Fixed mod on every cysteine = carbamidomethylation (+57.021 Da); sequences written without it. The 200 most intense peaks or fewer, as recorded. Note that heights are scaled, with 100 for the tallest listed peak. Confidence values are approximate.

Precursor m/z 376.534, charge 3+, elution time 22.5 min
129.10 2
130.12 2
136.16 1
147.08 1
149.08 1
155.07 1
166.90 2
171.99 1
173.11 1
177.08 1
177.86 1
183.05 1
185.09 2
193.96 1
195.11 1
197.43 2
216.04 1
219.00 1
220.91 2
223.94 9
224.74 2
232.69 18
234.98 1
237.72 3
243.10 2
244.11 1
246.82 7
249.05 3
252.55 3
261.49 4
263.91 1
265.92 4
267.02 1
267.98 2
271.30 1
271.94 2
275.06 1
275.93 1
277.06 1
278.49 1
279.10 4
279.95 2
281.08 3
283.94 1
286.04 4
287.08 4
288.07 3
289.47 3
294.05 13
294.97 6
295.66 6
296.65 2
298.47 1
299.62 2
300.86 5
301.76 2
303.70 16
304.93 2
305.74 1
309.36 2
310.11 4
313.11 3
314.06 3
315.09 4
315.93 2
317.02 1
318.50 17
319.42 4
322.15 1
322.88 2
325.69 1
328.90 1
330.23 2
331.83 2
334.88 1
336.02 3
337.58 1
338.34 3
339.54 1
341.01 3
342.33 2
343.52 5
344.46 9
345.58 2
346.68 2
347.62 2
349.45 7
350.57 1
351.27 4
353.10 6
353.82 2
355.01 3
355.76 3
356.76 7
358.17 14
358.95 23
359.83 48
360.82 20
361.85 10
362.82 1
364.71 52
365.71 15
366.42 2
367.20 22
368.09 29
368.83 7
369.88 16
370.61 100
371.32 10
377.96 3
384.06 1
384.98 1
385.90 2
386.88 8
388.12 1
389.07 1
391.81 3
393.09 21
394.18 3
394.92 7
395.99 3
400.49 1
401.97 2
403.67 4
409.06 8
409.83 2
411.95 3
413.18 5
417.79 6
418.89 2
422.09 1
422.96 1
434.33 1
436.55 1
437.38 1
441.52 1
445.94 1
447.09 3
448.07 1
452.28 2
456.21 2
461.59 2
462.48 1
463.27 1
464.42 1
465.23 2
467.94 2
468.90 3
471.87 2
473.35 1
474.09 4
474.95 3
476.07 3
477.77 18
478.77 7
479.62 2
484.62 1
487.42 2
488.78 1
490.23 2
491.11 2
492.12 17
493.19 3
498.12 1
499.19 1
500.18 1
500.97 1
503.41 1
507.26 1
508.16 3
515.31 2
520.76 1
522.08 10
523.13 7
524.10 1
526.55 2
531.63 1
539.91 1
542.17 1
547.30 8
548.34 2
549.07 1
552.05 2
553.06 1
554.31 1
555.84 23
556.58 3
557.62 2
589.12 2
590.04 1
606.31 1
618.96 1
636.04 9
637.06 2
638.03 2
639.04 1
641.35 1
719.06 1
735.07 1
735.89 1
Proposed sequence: QHLINEVM[+15.9949]K (0.95)
Mods: oxidation on M8
Backbone bonds with an ion: 5 of 8
Observed mass: 1126.580 Da
Labelled peaks:
ion	m/z
b2	265.92
y2	294.05
b5^2	303.70
y5^2	318.50
b6^2	368.09
precursor-H2O^3	370.61
y3	393.09
y3+i	394.18
b4	492.12
b4+i	493.19
y4	522.08
y5	636.04
y5+i	637.06

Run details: Enzyme: trypsin. Fragmentation was carried out by CID. Fragments were measured at unit resolution, so match them within 0.5 m/z.